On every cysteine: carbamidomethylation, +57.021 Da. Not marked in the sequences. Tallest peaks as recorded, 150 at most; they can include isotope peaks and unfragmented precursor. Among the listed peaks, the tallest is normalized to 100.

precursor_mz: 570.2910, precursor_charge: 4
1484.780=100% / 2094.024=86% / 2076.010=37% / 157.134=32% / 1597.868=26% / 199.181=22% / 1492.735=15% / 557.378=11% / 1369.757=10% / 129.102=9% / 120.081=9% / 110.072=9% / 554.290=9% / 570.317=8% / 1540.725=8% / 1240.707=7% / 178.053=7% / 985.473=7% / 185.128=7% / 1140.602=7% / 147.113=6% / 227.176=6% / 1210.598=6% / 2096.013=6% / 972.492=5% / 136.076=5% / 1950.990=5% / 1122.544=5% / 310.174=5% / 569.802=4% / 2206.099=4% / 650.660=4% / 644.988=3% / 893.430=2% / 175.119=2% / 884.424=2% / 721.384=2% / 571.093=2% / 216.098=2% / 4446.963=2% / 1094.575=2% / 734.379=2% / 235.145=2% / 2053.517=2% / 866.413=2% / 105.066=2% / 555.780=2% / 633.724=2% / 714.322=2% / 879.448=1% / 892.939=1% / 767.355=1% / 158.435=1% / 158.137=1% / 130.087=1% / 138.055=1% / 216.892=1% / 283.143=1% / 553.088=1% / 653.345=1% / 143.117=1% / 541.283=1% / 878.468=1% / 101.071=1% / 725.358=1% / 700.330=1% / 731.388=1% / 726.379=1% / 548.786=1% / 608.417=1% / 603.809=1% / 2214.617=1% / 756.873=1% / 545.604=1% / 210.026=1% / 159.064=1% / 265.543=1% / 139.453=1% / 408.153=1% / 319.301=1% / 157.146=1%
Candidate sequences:
1) ALGSPIRGGEAFHTGCIPFYK: fairly high
Mods: only the fixed ones
Elemental formula: C104H156N28O28S
Theoretical neutral mass: 2277.1365 Da
Matched intensity: 44%
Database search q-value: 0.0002
From protein: Ribonucleoside-diphosphate reductase 1 subunit alpha (nrdA, P00452)
Stretches of unproven order: A1-L2, G3-S4, P5-F12, C16-I17, P18-F19
Peak annotations: 110.072 imm H; 120.081 imm F; 129.102 y1-H2O; 130.087 y1-NH3; 136.076 imm Y; 147.113 y1; 157.134 a2; 158.137 a2 13C; 185.128 b2; 310.174 y2; 554.290 y4; 650.660 y17³⁺; 726.379 b15²⁺; 884.424 y7; 985.473 y8; 1122.544 y9; 1950.990 b19-H2O; 2076.010 y19-H2O; 2094.024 y19

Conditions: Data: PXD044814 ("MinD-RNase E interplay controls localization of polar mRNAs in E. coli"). Sample: Escherichia coli. Recorded for this sample: strain: chi1488 (minicell-producing); material: minicells (cell poles); extract: anti-GFP pull-down of MS2-GFP-bound RNA, on-bead tryptic digest. For digestion, trypsin was used. Note that the instrument was Q Exactive Plus. Fragments with a clear isotope pattern were recalculated as singly charged ions.